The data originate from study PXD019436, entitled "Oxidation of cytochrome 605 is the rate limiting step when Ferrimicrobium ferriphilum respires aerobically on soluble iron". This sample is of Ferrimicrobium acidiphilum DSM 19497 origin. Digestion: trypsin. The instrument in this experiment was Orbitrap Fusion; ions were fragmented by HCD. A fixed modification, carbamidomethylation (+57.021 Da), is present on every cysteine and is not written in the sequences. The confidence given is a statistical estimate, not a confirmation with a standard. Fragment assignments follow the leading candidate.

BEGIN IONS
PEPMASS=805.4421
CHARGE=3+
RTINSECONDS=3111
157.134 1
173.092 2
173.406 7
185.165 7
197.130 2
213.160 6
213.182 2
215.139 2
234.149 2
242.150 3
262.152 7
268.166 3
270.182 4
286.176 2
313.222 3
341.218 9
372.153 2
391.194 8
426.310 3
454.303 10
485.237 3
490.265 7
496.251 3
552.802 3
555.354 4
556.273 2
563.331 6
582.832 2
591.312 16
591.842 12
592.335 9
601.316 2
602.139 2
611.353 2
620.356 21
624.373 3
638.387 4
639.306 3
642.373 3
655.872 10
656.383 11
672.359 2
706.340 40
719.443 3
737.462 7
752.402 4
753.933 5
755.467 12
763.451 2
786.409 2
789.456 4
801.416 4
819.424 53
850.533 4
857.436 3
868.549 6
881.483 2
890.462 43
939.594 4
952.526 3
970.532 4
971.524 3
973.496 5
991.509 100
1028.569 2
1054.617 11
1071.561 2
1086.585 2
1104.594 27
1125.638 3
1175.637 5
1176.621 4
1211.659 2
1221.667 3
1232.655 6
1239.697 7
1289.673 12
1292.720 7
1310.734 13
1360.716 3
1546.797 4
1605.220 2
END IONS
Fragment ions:
y2	262.152
y3	391.194
y4	490.265
y5	591.312
y6	706.340
y7	819.424
y8	890.462
y9	991.509
y9^2	496.251
y10	1104.594
y10^2	552.802
y11	1175.637
y12	1232.655
y13	1289.673
y14	1360.716
y16	1546.797
b2	213.160
b3	270.182
b4	341.218
b5	454.303
b6	555.354
b8	755.467
b9	868.549
b10	939.594
b11	1054.617
b14	1239.697
b15	1310.734
y7-H2O	801.416
y9-H2O	973.496
y10-H2O	1086.585
y21-H2O^2	1028.569
b7-H2O	638.387
b8-H2O	737.462
b9-H2O	850.533
b15-H2O	1292.720
a2	185.165
a4	313.222
a5	426.310
internal-TA	173.092
internal-IT-H2O	197.130
internal-IT	215.139
internal-GAI	242.150
internal-AIT-H2O	268.166
internal-AIT	286.176
Best candidate: LVGAITTVLADAGGAITALDTVESR (99%)
Precursor mass error: -0.8 ppm; Intensity explained: 75%; Taxon: Ferrimicrobium acidiphilum; Measured neutral mass: 2413.304 Da